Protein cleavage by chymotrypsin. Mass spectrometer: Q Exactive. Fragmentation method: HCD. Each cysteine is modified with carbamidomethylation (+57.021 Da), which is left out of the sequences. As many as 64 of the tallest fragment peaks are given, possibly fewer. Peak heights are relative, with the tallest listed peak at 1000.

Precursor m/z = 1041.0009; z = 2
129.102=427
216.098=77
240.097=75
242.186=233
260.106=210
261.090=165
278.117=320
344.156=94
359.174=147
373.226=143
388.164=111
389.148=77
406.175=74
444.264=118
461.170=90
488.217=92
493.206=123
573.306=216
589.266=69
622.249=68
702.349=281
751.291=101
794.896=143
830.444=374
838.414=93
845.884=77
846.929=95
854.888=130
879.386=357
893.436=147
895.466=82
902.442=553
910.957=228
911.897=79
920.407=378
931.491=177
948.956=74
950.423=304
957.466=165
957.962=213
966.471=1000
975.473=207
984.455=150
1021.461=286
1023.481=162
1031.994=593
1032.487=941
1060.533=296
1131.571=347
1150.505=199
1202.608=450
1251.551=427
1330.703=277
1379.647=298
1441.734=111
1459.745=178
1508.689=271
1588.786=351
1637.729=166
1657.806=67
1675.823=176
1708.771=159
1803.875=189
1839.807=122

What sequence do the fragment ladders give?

At charge 2+, a precursor m/z of 1041.0009 gives a neutral mass of 2079.987 Da.

Reading the y ions from the C-terminus, with water plus a proton (19.018) as the start:
y2 278.117: +259.099 = possibly C(+57.02) + V, or M + Q (order not shown)
y3 406.175: +128.058 = Q
y4 493.206: +87.031 = S
y5 622.249: +129.043 = E
y6 751.291: +129.042 = E
y7 879.386: +128.095 = K
y8 950.423: +71.037 = A
y9 1021.461: +71.038 = A
y10 1150.505: +129.044 = E
y11 1251.551: +101.046 = T
y12 1379.647: +128.096 = K
y13 1508.689: +129.042 = E
y14 1637.729: +129.040 = E
y15 1708.771: +71.042 = A
y16 1839.807: +131.036 = M
Remaining mass between the last y ion and MH+: 241.19 = possibly K + L/I (order not shown)

b series (read from the N-terminus; start 1.007, a proton):
b2 242.186: +241.179 = possibly K + L/I (order not shown)
b3 373.226: +131.040 = M
b4 444.264: +71.038 = A
b5 573.306: +129.042 = E
b6 702.349: +129.043 = E
b7 830.444: +128.095 = K
b8 931.491: +101.047 = T
b9 1060.533: +129.042 = E
b10 1131.571: +71.038 = A
b11 1202.608: +71.037 = A
b12 1330.703: +128.095 = K
b13 1459.745: +129.042 = E
b14 1588.786: +129.041 = E
b15 1675.823: +87.037 = S
b16 1803.875: +128.052 = Q
From the last b ion up to MH+ less water: 259.11 = possibly C(+57.02) + V, or M + Q (order not shown)

That gives [241.179 Da]MAEEKTEAAKEESQ[259.099 Da]; these steps do not settle the rest.

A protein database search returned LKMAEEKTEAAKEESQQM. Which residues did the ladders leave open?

241.179 = LK (calculated 241.179)
259.099 = QM (calculated 259.099)
Calculated mass 2079.982 Da; observed 2079.987 Da.

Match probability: 0.99
Annotated peaks:
216.098  int(SQ)
242.186  b2
260.106  y2-H2O
261.090  y2-NH3
278.117  y2
344.156  int(SQQ)
373.226  b3
388.164  y3-H2O
389.148  y3-NH3
406.175  y3
444.264  b4
461.170  int(MAEE)
493.206  y4
573.306  b5
622.249  y5
702.349  b6
751.291  y6
794.896  b14++
830.444  b7
838.414  b15++
845.884  y15-H2O++
854.888  y15++
879.386  y7
893.436  b16-H2O++
902.442  b16++
911.897  y16-NH3++
920.407  y16++
931.491  b8
950.423  y8
957.466  b17-H2O++
957.962  b17-NH3++
966.471  b17++
984.455  y17++
1021.461  y9
1031.994  precursor-H2O++
1032.487  precursor-NH3++
1060.533  b9
1131.571  b10
1150.505  y10
1202.608  b11
1251.551  y11
1330.703  b12
1379.647  y12
1441.734  b13-H2O
1459.745  b13
1508.689  y13
1588.786  b14
1637.729  y14
1657.806  b15-H2O
1675.823  b15
1708.771  y15
1803.875  b16
1839.807  y16